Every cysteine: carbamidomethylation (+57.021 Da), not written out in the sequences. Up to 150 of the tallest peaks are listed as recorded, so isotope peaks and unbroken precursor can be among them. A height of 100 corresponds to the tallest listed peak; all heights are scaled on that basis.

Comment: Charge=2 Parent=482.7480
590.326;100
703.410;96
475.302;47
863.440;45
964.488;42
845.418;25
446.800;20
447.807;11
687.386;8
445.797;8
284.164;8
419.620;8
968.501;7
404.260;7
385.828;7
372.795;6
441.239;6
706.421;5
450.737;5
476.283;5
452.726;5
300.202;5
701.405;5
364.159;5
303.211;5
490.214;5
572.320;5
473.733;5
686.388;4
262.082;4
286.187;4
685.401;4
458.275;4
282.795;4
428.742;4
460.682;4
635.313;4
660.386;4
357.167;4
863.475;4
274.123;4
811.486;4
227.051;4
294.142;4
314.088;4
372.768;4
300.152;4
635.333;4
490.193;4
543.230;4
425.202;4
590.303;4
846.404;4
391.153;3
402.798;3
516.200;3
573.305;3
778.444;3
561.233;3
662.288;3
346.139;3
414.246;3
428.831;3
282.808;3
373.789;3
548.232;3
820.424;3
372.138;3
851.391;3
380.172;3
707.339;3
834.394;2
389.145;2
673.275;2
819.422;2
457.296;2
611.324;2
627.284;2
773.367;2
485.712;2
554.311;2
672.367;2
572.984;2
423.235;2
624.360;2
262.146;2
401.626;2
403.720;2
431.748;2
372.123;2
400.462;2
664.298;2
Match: TCIDATKR
Confidence: very high, 99%
Formula: C38H69N13O14S; Explained intensity: 61%; Cleavages seen: 6 of 7; Protein match: Xylose isomerase (xylA, Q57EI4); Organism: Brucella abortus; Precursor neutral mass: 963.481 Da
Annotation:
262.082 b2
274.123 CI internal
286.187 y2-NH3
300.152 IDA internal
303.211 y2
404.260 y3
457.296 y4-H2O
458.275 y4-NH3
473.733 prec-H2O(2+)
475.302 y4
490.193 b4
543.230 b5-H2O
561.233 b5
572.320 y5-H2O
573.305 y5-NH3
590.326 y5
662.288 b6
685.401 y6-H2O
686.388 y6-NH3
703.410 y6
845.418 y7-H2O
846.404 y7-NH3
863.440 y7
964.488 prec

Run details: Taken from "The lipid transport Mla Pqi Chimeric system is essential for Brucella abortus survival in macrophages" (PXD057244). Material from Brucella abortus was analysed. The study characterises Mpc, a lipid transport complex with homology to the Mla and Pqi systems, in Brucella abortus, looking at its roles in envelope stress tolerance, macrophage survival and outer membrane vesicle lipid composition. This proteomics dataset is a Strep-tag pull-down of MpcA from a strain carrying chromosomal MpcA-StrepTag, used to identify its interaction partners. Experimental condition: material: cell lysate; extract: Strep-tag affinity pull-down of MpcA (MagStrep XT beads). Cleavage enzyme: trypsin. The spectra were recorded on timsTOF Pro.